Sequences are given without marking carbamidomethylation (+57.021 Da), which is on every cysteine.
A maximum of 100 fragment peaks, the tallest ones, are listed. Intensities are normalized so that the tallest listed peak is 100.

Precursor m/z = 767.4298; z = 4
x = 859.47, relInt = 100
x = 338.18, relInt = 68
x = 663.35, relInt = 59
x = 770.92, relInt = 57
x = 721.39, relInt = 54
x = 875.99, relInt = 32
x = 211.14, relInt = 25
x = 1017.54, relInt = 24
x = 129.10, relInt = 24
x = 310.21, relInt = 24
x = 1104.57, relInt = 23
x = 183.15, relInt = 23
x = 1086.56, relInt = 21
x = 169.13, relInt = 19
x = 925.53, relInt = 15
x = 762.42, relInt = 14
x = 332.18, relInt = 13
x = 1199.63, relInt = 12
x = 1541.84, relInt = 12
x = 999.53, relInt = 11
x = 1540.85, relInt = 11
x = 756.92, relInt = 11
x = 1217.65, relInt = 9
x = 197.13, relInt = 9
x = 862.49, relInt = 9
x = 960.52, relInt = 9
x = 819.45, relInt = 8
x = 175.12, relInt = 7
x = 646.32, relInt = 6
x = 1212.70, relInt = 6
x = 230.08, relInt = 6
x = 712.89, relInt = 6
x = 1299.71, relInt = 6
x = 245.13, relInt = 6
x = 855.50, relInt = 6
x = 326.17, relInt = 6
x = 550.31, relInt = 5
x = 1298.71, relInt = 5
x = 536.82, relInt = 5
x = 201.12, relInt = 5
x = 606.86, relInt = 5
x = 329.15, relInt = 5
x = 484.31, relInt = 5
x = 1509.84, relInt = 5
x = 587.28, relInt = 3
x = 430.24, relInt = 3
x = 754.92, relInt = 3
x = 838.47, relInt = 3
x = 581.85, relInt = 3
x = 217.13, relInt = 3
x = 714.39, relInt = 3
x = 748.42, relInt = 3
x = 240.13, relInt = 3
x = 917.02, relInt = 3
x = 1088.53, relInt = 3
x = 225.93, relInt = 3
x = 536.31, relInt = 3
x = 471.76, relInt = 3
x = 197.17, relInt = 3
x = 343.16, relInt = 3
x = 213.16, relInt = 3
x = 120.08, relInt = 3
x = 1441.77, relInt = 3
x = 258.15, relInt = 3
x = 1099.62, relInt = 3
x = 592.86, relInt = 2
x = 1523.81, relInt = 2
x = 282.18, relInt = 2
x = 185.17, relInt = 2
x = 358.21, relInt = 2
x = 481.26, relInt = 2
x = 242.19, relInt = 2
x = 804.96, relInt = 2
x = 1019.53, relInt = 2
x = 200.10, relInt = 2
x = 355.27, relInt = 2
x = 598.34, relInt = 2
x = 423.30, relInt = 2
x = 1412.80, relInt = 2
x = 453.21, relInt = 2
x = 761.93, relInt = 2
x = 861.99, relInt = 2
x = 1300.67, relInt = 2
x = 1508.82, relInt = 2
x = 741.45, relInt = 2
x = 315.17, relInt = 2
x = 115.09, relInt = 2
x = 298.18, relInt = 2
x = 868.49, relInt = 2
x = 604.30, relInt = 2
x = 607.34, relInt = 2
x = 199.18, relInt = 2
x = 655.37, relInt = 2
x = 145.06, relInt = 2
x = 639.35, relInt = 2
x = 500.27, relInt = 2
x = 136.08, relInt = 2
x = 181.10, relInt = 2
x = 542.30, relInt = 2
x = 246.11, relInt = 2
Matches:
#1 KIIEKENPFINDVPIVLSGTPVPLDYR - almost certain, 99%
PTMs: none
Elemental formula: C142H228N34O41
Precursor error: +3.2 ppm
Explained intensity: 88%
Backbone bonds with an ion: 21 of 26
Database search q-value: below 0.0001
Source protein: Uncharacterized protein (A0A3Q7I748)
Location: 197-223
Protein's organism: Solanum lycopersicum
Stretches of unproven order: K1-I2, K5-E6, P8-F9, N11-D12, P23-L24
Peaks accounted for: 859.47 [y7], 338.18 [y2], 663.35 [y5], 770.92 [b13 2+], 721.39 [b12 2+], 875.99 [b15 2+], 211.14 [internal PI], 1017.54 [y9], 310.21 [internal VPI], 1104.57 [y10], 183.15 [internal PI-CO], 1086.56 [y10-H2O], 169.13 [b3-H2O 2+], 925.53 [b16 2+], 762.42 [y6], 332.18 [y5 2+], 1199.63 [y11-H2O], 1541.84 [b13 M+1], 999.53 [y9-H2O], 1540.85 [b13], 1217.65 [y11], 197.13 [internal VP], 960.52 [y8], 819.45 [b14 2+], 175.12 [y1], 646.32 [y5-NH3], 1212.70 [b10], 230.08 [internal ND], 1299.71 [y12-NH3], 245.13 [internal PF], 855.50 [b7], 326.17 [internal PLD], 550.31 [b9 2+], 1298.71 [y12-H2O], 201.12 [internal LS], 606.86 [b10 2+], 329.15 [internal NDV], 484.31 [b4], 1509.84 [y14-NH3], 587.28 [internal PFIND], 430.24 [y7 2+], 754.92 [y14-H2O 2+], 838.47 [b7-NH3], 217.13 [internal PF-CO], 240.13 [internal EK-H2O], 917.02 [b16-NH3 2+], 471.76 [y8-H2O 2+], 343.16 [internal IND], 213.16 [internal IV], 120.08 [imm. F], 1441.77 [b12], 258.15 [internal EK], 1099.62 [b9], 1523.81 [b13-NH3], 185.17 [internal IV-CO], 358.21 [internal PFI], 481.26 [b12 3+], 242.19 [b2], 804.96 [y15-NH3 2+], 355.27 [b3], 598.34 [b10-NH3 2+], 423.30 [internal PIVL], 453.21 [y3], 741.45 [b6], 298.18 [internal TPV], 655.37 [b11-NH3 2+], 145.06 [internal SG], 500.27 [y9-H2O 2+], 136.08 [imm. Y], 246.11 [internal SGT]

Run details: The biological source of the sample is Solanum lycopersicum. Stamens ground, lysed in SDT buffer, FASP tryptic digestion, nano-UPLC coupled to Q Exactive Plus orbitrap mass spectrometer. Conditions of this sample: strain: Micro-Tom; material: stamens from 10 mm floral buds. Protease: trypsin.